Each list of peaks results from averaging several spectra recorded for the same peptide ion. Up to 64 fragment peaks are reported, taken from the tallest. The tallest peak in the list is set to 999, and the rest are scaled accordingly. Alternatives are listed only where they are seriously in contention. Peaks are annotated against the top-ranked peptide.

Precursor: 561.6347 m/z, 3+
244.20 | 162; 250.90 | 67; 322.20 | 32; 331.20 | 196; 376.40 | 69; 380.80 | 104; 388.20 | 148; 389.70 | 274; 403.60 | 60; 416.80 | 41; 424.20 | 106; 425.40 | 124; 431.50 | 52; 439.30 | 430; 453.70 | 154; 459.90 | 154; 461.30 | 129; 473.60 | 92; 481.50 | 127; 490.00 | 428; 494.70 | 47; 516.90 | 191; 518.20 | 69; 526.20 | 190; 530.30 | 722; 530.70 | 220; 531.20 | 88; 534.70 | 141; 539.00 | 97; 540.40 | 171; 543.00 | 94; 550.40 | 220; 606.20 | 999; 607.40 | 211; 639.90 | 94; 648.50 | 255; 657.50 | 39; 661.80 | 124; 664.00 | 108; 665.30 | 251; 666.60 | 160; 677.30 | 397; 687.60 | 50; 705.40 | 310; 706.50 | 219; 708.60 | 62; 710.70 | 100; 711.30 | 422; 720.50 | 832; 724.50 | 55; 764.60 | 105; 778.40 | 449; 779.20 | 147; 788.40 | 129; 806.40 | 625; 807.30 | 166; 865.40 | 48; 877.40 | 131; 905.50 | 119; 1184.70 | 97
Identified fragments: y2 +PK 244.20 | y3 +S 331.20 | y4 +G 388.20 | y6 +AM[Oxidation] 606.20 | y7 +V 705.40 | y8 +T 806.40 | y8(2+) 403.60 | y9 +V 905.50 | y9(2+) 453.70 | b3 +IHA 322.20 | b7 665.30 | b8 +I 778.40 | b8(2+) 389.70 | b9 +V 877.40 | b9(2+) 439.30 | b10(2+) +T 490.00 | b13(2+) +VAM[Oxidation] 648.50 | b14(2+) +G 677.30 | b15(2+) +S 720.50 | y5-NH3 518.20 | y8-H2O 788.40 | b8-H2O(2+) 380.80 | b11-H2O(2+) 530.30 | b15-H2O(2+) 711.30 | y8 isotope 807.30
Match: IHASGAQIVTVAM[Oxidation]GSPK (very strong)
Modified residues: oxidation on M13
Molecular formula: C72H123N21O23S
Calculated mass: 1681.8821 Da
Backbone bonds with an ion: 9 of 16
Protein match: UDP-N-acetyl-D-mannosaminuronic acid transferase (wecG, P27836)
Protein positions: 156-172
Taxon: Escherichia coli
Residues the ladder does not order: I1-A3, S4-Q7, A12-M13, P16-K17

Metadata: The sample was taken from Escherichia coli. The method of fragmentation was CID. The fragment scans are low resolution (about ±0.5 m/z).